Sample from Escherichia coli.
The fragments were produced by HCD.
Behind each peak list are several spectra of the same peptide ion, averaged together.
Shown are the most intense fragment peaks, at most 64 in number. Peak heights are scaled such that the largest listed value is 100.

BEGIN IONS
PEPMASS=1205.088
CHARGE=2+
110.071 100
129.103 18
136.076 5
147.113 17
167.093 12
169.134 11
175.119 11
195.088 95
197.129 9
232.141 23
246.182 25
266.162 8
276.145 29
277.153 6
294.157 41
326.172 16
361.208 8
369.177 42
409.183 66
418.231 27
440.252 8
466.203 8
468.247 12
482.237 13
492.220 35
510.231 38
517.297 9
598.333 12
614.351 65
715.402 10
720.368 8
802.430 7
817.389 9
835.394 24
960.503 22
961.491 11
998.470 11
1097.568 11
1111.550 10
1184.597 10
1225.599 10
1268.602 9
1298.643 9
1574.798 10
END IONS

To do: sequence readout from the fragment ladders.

The precursor's neutral mass is 2408.161 Da, given m/z 1205.088 and charge 2+.

y ladder, starting at 19.018 for water plus a proton, read from the C-terminus:
y1 147.113: +128.095 = K
y2 246.182: +99.069 = V
y3 361.208: +115.026 = D
y4 418.231: +57.023 = G
y5 517.297: +99.066 = V
y6 614.351: +97.054 = P
y7 715.402: +101.051 = T
y8 802.430: +87.028 = S
y10 960.503: +158.073 = a gap that may be A + S, or G + T (this step gives no order)
y11 1097.568: +137.065 = H
y12 1184.597: +87.029 = S
y13 1298.643: +114.046 = N
y15 1574.798: +276.155 = a gap that may be L/I + Y (this step gives no order)
Subtracting the last y ion from MH+: 834.37 = residues not identified by this step

The b ladder begins at 1.007 (a proton) and is read from the N-terminus:
b2 195.088: +194.081 = a gap that may be G + H (this step gives no order)
b3 294.157: +99.069 = V
b4 409.183: +115.026 = D
b5 510.231: +101.048 = T
b7 720.368: +210.137 = a gap that may be L/I + P (this step gives no order)
b8 835.394: +115.026 = D
b9 998.470: +163.076 = Y
b10 1111.550: +113.080 = L/I
b11 1225.599: +114.049 = N

Partial sequence: <194.081>VDT<210.137>DYLNSH<158.073>STPVGDVK. Mass does not tell L from I, so L stands for either.

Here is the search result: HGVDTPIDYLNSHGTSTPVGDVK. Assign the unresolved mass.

194.081 = HG (calculated 194.080)
210.137 = PI (calculated 210.137)
158.073 = GT (calculated 158.069)
Whole peptide: calculated 2408.161 Da, measured 2408.161.

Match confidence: 0.99
Fragment matches:
| m/z | ion |
|---|---|
| 110.07 | immonium H |
| 129.10 | y1-H2O |
| 136.08 | immonium Y |
| 147.11 | y1 |
| 167.09 | a2 |
| 169.13 | int(PV-CO) |
| 195.09 | b2 |
| 197.13 | int(PV) |
| 246.18 | y2 |
| 266.16 | a3 |
| 276.15 | b3-H2O |
| 277.15 | int(YL) |
| 294.16 | b3 |
| 326.17 | int(PID) |
| 361.21 | y3 |
| 369.18 | int(PVGD) |
| 409.18 | b4 |
| 418.23 | y4 |
| 468.25 | int(PVGDV) |
| 482.24 | a5 |
| 492.22 | b5-H2O |
| 510.23 | b5 |
| 517.30 | y5 |
| 614.35 | y6 |
| 715.40 | y7 |
| 720.37 | b7 |
| 802.43 | y8 |
| 817.39 | b8-H2O |
| 835.39 | b8 |
| 960.50 | y10 |
| 961.49 | y10 13C |
| 998.47 | b9 |
| 1097.57 | y11 |
| 1111.55 | b10 |
| 1184.60 | y12 |
| 1225.60 | b11 |
| 1298.64 | y13 |
| 1574.80 | y15 |